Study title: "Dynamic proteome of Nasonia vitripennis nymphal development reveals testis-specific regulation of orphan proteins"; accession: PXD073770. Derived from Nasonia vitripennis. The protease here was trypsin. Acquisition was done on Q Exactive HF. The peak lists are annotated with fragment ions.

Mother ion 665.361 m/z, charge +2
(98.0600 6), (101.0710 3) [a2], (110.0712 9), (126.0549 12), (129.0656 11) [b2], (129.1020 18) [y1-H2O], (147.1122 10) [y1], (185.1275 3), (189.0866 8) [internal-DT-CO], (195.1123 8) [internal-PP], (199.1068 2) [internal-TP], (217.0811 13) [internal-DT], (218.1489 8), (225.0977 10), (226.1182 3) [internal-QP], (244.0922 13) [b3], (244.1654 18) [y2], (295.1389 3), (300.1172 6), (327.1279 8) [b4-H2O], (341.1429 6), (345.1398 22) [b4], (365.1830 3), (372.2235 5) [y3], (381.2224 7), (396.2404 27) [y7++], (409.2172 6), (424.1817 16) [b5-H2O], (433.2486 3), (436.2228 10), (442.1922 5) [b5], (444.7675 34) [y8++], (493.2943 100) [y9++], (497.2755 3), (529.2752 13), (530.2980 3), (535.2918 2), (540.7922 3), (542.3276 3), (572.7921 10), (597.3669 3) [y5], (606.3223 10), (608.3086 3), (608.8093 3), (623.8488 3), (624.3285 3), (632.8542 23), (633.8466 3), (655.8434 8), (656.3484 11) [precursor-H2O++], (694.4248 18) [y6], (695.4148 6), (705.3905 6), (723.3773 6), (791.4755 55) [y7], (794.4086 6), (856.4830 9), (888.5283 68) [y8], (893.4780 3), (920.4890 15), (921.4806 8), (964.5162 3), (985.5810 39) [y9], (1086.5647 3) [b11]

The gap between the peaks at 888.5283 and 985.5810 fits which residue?
Between the peaks lies a gap of 97.0527, matching proline (P), for which the residue mass is 97.0528.

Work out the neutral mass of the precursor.
First m/z − 1.00728, then × 2: 1328.707 Da.

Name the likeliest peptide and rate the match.
GADTPPPPPKQPK
Conf.: 0.99

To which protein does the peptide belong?
Proton channel OtopLc (A0A7M7Q540), residues 278 to 290 (other genes whose proteins hold it: 14).

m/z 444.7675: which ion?
Ion y8++ is the peak at m/z 444.7675: the last 8 residues (PPPPKQPK), charge 2+.